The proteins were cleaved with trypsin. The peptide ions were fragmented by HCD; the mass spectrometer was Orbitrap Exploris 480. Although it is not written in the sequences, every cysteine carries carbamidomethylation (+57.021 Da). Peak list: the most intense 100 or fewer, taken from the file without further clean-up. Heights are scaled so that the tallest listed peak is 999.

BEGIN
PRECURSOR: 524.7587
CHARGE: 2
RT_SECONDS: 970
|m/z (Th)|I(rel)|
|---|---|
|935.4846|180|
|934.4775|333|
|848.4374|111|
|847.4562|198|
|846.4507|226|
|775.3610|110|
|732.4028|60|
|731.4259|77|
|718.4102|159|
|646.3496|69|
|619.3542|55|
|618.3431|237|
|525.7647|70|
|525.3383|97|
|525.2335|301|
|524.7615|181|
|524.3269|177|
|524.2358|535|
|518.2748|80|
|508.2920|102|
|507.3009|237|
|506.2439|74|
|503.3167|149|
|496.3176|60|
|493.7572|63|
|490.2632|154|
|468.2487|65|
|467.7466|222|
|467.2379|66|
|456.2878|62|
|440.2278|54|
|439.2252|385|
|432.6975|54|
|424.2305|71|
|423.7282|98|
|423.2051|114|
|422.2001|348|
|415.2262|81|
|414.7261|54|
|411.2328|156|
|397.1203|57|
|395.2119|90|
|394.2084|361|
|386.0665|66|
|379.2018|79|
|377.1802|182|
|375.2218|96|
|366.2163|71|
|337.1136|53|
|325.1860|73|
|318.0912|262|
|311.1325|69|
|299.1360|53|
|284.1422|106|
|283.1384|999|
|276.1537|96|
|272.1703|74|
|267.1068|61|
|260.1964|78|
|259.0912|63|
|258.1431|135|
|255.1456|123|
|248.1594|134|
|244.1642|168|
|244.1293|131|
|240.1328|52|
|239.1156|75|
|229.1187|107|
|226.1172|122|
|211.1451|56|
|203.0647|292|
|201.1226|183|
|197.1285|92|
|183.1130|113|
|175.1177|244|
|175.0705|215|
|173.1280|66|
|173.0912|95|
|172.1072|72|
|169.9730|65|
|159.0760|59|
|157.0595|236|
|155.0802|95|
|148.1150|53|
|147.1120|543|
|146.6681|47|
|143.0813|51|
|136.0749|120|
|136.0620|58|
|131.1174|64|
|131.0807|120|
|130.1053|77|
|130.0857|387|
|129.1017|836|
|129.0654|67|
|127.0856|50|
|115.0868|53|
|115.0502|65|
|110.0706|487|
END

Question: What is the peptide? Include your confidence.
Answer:
1) SDDIDKVEK [0.99]

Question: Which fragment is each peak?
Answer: 129.1017 is y1-H2O; 147.1120 is y1; 130.0857 is y1-NH3; 203.0647 is b2; 318.0912 is b3; 618.3431 is y5; 846.4507 is y7; 175.0705 is a2; 847.4562 is y7 isotope; 524.7615 is prec^2; 503.3167 is y4; 258.1431 is y2-H2O; 423.7282 is y7^2; 375.2218 is y3; 276.1537 is y2; 731.4259 is y6; 130.1053 is y1-H2O isotope; 424.2305 is y7^2 isotope; 366.2163 is y6^2; 414.7261 is y7-H2O^2; 148.1150 is y1 isotope

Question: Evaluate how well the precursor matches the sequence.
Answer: theoretical_mz=524.7615; error=-5.3 ppm.

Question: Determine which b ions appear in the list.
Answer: b2 and b3.

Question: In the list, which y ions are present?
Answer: y1, y2, y3, y4, y5, y6 and y7.

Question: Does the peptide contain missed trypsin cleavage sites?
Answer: The missed-cleavage count is 1, with no cut after K6.